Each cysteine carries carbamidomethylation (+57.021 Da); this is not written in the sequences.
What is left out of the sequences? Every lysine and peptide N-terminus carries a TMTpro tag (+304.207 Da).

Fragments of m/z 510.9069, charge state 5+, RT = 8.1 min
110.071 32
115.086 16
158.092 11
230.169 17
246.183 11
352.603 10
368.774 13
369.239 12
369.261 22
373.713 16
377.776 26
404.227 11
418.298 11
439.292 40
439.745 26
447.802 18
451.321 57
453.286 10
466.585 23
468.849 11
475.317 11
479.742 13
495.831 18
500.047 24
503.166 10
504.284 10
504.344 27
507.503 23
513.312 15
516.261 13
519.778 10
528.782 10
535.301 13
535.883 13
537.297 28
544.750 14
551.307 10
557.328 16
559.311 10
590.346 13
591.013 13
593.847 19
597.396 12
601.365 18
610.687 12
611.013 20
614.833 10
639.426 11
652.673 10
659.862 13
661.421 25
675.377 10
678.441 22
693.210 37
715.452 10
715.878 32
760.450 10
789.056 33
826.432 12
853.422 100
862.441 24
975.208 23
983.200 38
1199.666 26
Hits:
1. KR(+0.98)ILDEIEEHNIK 90%
Mods: citrullination on R2; Chemical formula: C95[13C]21H195N23[15N]6O33; Cleavages seen: 8 of 12; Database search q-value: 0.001
Interpreted peaks: 451.32 -> y1 +K, 678.44 -> y3 +NI, 537.30 -> y6^2 +EEH, 593.85 -> y7^2 +I, 715.88 -> y9^2 +DE, 369.26 -> b1^2 +K, 447.80 -> b2^2 +R(+0.98), 504.34 -> b3^2 +I, 661.42 -> y3-NH3, 528.78 -> y6-NH3^2, 439.29 -> b2-NH3^2, 495.83 -> b3-NH3^2, 507.50 -> precursor-NH3^5, 110.07 -> immonium H

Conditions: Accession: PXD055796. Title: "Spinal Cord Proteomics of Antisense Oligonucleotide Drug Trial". The sample is from Homo sapiens. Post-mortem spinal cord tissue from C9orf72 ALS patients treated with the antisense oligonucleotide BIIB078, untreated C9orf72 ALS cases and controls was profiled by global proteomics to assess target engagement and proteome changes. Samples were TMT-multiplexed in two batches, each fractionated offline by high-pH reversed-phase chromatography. Sample conditions: run type: fraction series; material: spinal cord tissue; extract: high-pH reversed-phase peptide fraction; fraction: 86. The proteins had been digested by trypsin. Recorded with HCD fragmentation (instrument: Orbitrap Astral).